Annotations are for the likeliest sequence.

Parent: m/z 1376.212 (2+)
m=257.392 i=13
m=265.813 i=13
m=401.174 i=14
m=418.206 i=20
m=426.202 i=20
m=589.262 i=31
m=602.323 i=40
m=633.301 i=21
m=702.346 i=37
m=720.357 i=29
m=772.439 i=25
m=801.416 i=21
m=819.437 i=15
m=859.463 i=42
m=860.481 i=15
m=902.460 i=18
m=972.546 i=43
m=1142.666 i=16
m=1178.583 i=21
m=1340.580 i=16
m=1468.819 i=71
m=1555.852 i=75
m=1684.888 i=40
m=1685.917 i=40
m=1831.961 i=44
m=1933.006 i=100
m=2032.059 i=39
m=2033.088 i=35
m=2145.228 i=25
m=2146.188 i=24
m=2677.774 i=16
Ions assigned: 1933.006: y18, 1555.852: y15, 1468.819: y14, 1831.961: y17, 972.546: y9, 859.463: y8, 1684.888: y16, 602.323: y5, 2032.059: y19, 702.346: b7-H2O, 589.262: b6-H2O, 720.357: b7, 772.439: y7, 1178.583: b11-H2O, 801.416: b8-H2O, 426.202: b5-H2O, 418.206: y3, 902.460: b9-H2O, 1142.666: y11, 819.437: b8, 401.174: y3-NH3
Putative peptide: SIGDAYLVTFESPTQAVLSGIAIQDR
Posterior probability: 0.90
Other candidates: none found
Formula: C122H195N31O41 | Theoretical neutral mass: 2750.4127 Da | Share of listed intensity explained: 78% | Protein: Adenylate/guanylate cyclase domain protein (MXAN_4188, Q1D4R0) | Position in protein: 71-96 | Protein's organism: Myxococcus xanthus | Stretches of unproven order: S1-L7, P13-Q15, A16-V17, G20-I21, A22-I23, Q24-R26

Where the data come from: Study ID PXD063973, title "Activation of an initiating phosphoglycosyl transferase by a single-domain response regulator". The sample is from Myxococcus xanthus DK 1622. The sample: strain: DK1622 background; material: cells. The digest was prepared with trypsin. Data were collected with HCD fragmentation on Orbitrap Exploris 480.